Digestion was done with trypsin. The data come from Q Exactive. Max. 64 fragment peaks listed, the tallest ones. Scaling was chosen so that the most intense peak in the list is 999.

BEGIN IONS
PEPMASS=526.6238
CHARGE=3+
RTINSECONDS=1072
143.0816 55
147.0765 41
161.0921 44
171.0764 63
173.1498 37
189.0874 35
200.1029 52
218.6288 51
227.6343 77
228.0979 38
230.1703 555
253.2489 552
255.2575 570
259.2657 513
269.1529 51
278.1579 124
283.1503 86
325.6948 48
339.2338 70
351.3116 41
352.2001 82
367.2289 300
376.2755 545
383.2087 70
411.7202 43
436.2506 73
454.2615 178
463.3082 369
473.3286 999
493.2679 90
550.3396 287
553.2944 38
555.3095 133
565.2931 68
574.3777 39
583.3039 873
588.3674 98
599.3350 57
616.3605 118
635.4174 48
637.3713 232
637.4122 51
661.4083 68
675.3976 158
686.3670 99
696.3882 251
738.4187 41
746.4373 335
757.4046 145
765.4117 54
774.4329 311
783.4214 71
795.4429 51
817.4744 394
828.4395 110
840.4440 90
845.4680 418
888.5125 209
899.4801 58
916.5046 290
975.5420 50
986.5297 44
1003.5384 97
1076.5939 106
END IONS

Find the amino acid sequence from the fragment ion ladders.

The precursor at m/z 526.6238, charge 3+, has a neutral mass of 1576.850 Da.

Reading the y ions from the C-terminus, with water plus a proton (19.018) as the start:
y1 376.2755: +357.2577 = K(+229.16)
y2 463.3082: +87.0327 = S
y3 550.3396: +87.0314 = S
y4 637.3713: +87.0317 = S
y5 738.4187: +101.0474 = T
y6 795.4429: +57.0242 = G
End of the y ladder to MH+: 782.41 = an unresolved gap

b-ion ladder, read starting at the N-terminus, from a single proton (1.007):
b1 367.2289: +366.2216 = H with the terminal +229.16
b2 454.2615: +87.0326 = S
b3 583.3039: +129.0424 = E
b4 696.3882: +113.0843 = L/I
b5 783.4214: +87.0332 = S
b6 840.4440: +57.0226 = G

Assigned peptide (tmt)-HSELSGTSSSK(tmt), theoretical mass 1576.846 Da. The masses do not tell L from I, so that choice is not read from the ladders.

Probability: 0.99
Identified fragments: [(218.6288, "b2-H2O^2+"), (227.6343, "b2^2+"), (230.1703, "cleaved tag"), (283.1503, "b3-H2O^2+"), (339.2338, "a1"), (367.2289, "b1"), (376.2755, "y1"), (383.2087, "b5-H2O^2+"), (411.7202, "b6-H2O^2+"), (436.2506, "b2-H2O"), (454.2615, "b2"), (463.3082, "y2"), (550.3396, "y3"), (555.3095, "a3"), (565.2931, "b3-H2O"), (583.3039, "b3"), (637.3713, "y4"), (696.3882, "b4"), (738.4187, "y5"), (765.4117, "b5-H2O"), (783.4214, "b5"), (795.4429, "y6"), (840.4440, "b6")]